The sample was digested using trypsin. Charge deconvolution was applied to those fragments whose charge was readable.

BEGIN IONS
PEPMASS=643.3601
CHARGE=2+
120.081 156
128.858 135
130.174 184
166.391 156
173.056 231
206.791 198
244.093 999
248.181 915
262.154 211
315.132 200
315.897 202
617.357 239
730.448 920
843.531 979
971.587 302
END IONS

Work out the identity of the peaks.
{"262.154": "y2", "617.357": "y5", "730.448": "y6", "843.531": "y7", "971.587": "y8", "173.056": "b1", "244.093": "b2", "315.132": "b3"}

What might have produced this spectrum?
  (carb)-EAAQIIELISR - 90%

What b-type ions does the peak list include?
b1, b2 and b3.

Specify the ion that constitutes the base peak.
m/z 244.093, ion b2, the first 2 residues (EA), charge 1+.

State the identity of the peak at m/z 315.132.
The signal at m/z 315.132 corresponds to b3, namely the first 3 residues (EAA), charge 1+.

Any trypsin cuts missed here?
No site was missed.